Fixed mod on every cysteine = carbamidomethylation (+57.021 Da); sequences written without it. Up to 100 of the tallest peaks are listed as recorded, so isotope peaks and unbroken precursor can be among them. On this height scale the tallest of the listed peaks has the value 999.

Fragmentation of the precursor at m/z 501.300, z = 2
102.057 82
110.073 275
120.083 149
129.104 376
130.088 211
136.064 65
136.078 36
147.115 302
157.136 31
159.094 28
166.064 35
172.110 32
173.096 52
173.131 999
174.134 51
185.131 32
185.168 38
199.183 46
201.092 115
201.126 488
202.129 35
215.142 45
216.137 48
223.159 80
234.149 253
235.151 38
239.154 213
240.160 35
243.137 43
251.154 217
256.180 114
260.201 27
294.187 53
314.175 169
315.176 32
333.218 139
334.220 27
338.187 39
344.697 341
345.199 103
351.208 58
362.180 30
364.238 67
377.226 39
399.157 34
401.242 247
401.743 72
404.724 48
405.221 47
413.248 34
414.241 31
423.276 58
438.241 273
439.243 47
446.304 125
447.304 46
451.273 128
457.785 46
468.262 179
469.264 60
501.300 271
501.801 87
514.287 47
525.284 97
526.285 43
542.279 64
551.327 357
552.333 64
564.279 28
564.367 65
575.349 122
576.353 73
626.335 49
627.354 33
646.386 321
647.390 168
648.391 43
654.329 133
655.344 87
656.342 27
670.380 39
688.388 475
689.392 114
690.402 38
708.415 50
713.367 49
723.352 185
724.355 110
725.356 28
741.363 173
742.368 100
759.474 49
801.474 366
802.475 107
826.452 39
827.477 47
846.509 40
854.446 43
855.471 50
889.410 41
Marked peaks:
y1+ 147.115
y2+ 294.187
y3+ 351.208
y4+ 438.241
y5+ 551.327
y6+ 688.388
y6++ 344.697
y7+ 801.474
y7++ 401.242
y8++ 457.785
b2+ 201.126
b4+ 451.273
b7+ 708.415
y1-H2O+ 129.104
y1-NH3+ 130.088
y6-H2O+ 670.380
a2+ 173.131
a4+ 423.276
p++ 501.300
internal-LH-CO 223.159
internal-LH 251.154
internal-HLS 338.187
internal-LLH 364.238
internal-LSGF 405.221
imm(H) 110.073
imm(F) 120.083
a2+ 13C 174.134
b2+ 13C 202.129
y6++ 13C 345.199
y7++ 13C 401.743
y4+ 13C 439.243
p++ 13C 501.801
y5+ 13C 552.333
y6+ 13C 689.392
y7+ 13C 802.475
Sequences that fit:
1. SLLHLSGFK | 99%
Formula: C47H76N12O12; Monoisotopic mass: 1000.5706 Da; Intensity explained: 58%; Backbone bonds with an ion: 8 of 8; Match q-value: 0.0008; Peptide ends: one end was not made by the enzyme; Order taken from the database: none

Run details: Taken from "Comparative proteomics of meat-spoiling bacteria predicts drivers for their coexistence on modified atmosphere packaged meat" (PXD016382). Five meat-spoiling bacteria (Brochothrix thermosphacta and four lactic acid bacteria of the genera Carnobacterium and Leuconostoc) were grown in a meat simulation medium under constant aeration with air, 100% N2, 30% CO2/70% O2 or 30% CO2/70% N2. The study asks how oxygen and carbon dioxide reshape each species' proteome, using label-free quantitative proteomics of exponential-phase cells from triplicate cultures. Conditions of this sample: material: bacterial cells; medium: meat simulation medium; time: exponential growth phase. Cleavage enzyme: trypsin. Acquired on Q Exactive HF-X with HCD.